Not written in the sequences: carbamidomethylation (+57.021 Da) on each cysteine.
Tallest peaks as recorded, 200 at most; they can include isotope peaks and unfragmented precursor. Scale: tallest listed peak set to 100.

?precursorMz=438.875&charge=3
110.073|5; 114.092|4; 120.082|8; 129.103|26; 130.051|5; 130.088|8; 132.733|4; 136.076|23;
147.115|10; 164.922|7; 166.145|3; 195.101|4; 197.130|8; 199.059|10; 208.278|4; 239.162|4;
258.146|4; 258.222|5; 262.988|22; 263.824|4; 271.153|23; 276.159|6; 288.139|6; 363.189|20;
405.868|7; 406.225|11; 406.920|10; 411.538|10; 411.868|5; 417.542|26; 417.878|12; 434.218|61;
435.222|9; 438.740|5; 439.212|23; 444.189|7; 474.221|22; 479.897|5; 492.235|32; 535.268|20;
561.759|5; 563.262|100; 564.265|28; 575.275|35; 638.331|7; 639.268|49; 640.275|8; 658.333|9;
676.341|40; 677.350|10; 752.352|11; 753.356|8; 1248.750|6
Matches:
- RNYELM[Oxidation]ESEK: confident, 99%
Elemental formula: C54H87N15O21S
Calculated mass: 1313.5922 Da
Intensity explained: 76%
Bond coverage: 8 of 9
Observed mass: 1313.603 Da
Stretches of unproven order: R1-N2
Assignments:
563.262,b4
434.218,b3
639.268,y5
676.341,b5
575.275,y5-64
492.235,y4
564.265,b4+i
129.103,y1-18
417.542,parent-64^3
136.076,immonium Y
271.153,b2
474.221,y4-18
363.189,y3
535.268,a4
417.878,parent-64^3+i
406.225,a3
752.352,y6
147.115,y1
677.350,b5+i
435.222,b3+i
658.333,b5-18
753.356,y6+i
640.275,y5+i
130.088,y1-17
276.159,y2
258.146,y2-18

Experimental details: Sampled organism(s): Homo sapiens. Digested with trypsin. The experiment used HCD for fragmentation.